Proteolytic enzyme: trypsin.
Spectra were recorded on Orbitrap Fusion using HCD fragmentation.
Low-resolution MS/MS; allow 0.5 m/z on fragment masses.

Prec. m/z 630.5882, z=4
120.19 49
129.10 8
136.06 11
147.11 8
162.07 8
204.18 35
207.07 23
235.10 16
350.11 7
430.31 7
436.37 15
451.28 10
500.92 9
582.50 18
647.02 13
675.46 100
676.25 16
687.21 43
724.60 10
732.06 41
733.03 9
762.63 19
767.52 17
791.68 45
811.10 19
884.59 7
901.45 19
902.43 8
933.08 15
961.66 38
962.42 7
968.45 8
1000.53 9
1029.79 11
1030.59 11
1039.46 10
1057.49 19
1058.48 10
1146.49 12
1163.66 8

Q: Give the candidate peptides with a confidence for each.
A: FSIIHGPFSALGEYVAERDLIGK
Assignment confidence: 0.99

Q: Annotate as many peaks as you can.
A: y12^2 675.46, F immonium 120.19, y22^3 or b22^3 791.68, y19^3 687.21, y13^2 732.06, y18^2 961.66, y2 204.18, a2 207.07, y8 901.45, y21^3 762.63, y15^2 811.10, b10 1057.49, y10^2 582.50, y14^2 767.52, b2 235.10, y17^2 933.08, y11^2 647.02, y10-NH3 1146.49, Y immonium 136.06, b10-H2O 1039.46, y8^2 451.28, b10+i 1058.48, y9 1000.53, y9^2 500.92, y1-H2O 129.10, y8+i 902.43, b9-H2O 968.45, y1 147.11, y10 1163.66, y4 430.31

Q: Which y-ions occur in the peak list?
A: y1, y2, y4, y8, y9, y10, y11, y12, y13, y14, y15, y17, y18, y19 and y21.

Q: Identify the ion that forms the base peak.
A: The signal at m/z 675.46 corresponds to y12^2, namely the last 12 residues (GEYVAERDLIGK), charge 2+.

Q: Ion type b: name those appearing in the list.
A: b2 and b10.